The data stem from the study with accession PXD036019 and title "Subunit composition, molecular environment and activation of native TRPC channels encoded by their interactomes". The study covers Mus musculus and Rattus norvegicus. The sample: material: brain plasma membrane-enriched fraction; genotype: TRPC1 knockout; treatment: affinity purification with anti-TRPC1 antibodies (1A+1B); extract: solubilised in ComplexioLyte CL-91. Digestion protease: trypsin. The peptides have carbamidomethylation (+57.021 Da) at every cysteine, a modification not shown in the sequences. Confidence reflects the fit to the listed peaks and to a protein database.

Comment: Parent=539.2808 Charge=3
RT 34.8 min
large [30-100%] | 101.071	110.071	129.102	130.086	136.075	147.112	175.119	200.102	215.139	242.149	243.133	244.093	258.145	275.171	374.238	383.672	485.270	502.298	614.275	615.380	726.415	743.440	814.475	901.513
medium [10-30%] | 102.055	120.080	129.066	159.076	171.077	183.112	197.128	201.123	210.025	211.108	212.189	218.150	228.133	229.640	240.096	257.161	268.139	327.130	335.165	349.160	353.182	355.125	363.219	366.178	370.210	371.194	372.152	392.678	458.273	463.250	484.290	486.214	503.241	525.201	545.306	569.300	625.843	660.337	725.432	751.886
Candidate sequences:
- LEQDQTSAQLQVQK (confidence 99%)
Modifications: none; Molecular formula: C67H114N20O26; Precursor error: -0.5 ppm; Intensity explained: 65%; Bonds covered: 12 of 13; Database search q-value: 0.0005; From protein: Dystonin (Dst, Q91ZU6); Taxon: Mus musculus; Order not fixed by the main ion series: L1-E2
Identified fragments:
imm. Q	101.071
imm. E	102.055
y1-H2O	129.102
y1-NH3	130.086
y1	147.112
internal SA	159.076
internal AQ	200.102
a2	215.139
internal QV	228.133
internal QL	242.149
b2	243.133
internal QD	244.093
y2-H2O	257.161
y2-NH3	258.145
y2	275.171
b3-H2O	353.182
internal QLQ	370.210
b3	371.194
internal QDQ	372.152
y3	374.238
y4-H2O	484.290
y4-NH3	485.270
b4	486.214
y4	502.298
b5	614.275
y5	615.380
y6-NH3	726.415
y6	743.440
y7	814.475
y8	901.513